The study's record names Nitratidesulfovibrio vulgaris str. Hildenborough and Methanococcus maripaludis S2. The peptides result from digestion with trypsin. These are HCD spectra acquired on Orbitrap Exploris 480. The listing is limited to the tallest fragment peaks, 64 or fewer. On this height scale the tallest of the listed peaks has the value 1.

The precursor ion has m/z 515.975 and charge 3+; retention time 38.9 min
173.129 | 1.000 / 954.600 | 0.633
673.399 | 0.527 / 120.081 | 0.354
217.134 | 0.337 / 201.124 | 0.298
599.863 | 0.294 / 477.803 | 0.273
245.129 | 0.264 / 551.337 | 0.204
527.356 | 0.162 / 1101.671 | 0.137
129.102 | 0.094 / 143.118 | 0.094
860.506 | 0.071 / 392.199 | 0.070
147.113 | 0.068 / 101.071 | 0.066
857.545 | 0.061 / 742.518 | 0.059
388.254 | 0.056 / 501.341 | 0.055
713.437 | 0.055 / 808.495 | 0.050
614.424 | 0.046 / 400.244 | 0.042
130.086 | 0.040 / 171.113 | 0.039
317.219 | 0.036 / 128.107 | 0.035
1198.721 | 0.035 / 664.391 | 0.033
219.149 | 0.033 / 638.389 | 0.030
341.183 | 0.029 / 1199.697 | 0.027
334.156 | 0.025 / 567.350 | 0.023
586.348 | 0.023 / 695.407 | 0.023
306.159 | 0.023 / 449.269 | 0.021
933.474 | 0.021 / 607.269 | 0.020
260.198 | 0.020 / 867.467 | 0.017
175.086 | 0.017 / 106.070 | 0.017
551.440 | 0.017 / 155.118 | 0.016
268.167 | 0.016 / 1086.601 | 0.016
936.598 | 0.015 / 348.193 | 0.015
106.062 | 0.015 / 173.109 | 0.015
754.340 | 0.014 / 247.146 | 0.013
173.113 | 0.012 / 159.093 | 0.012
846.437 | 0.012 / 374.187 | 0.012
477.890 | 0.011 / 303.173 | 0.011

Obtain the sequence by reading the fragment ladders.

The 3+ precursor at m/z 515.975 corresponds to a neutral mass of 1544.903 Da.

y series, read from the C-terminus, beginning at water plus a proton (19.018):
y1 147.113: +128.095 = K
y2 260.198: +113.085 = L/I
y3 317.219: +57.021 = G
y4 388.254: +71.035 = A
y5 501.341: +113.087 = L/I
y6 614.424: +113.083 = L/I
y7 742.518: +128.094 = K
y8 857.545: +115.027 = D
y9 954.600: +97.055 = P
y10 1101.671: +147.071 = F
y11 1198.721: +97.050 = P
Interval from the last y ion to the full peptide (MH+): 347.19 = a gap, left open

b series (read from the N-terminus; start 1.007, a proton):
b2 201.124: +200.117 = maybe L/I + S, or T + V; order not shown
b3 348.193: +147.069 = F

Result: [200.117 Da]FPFPDKLLAGLK, incomplete where a mass is shown. L stands for leucine or isoleucine, which have the same mass.

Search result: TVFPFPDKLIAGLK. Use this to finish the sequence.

200.117 = TV (calculated 200.116)
Peptide mass: 1544.897 Da (calculated).

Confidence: 0.99
Ion assignments: 173.129 a2; 954.600 y9; 673.399 y12 2+; 120.081 F immonium; 217.134 internal FP-CO; 201.124 b2; 599.863 y11 2+; 477.803 y9 2+; 245.129 internal FP; 551.337 y10 2+; 1101.671 y10; 129.102 y1-H2O; 143.118 internal GL-CO; 392.199 internal FPF; 147.113 y1; 857.545 y8; 742.518 y7; 388.254 y4; 501.341 y5; 614.424 y6; 400.244 y11 3+; 130.086 y1-NH3; 171.113 internal GL; 317.219 y3; 1198.721 y11; 664.391 y12-H2O 2+; 219.149 internal VF-CO; 638.389 internal PDKLIA; 341.183 internal PDK; 567.350 internal PDKLI; 449.269 y12 3+; 260.198 y2; 348.193 b3; 247.146 internal VF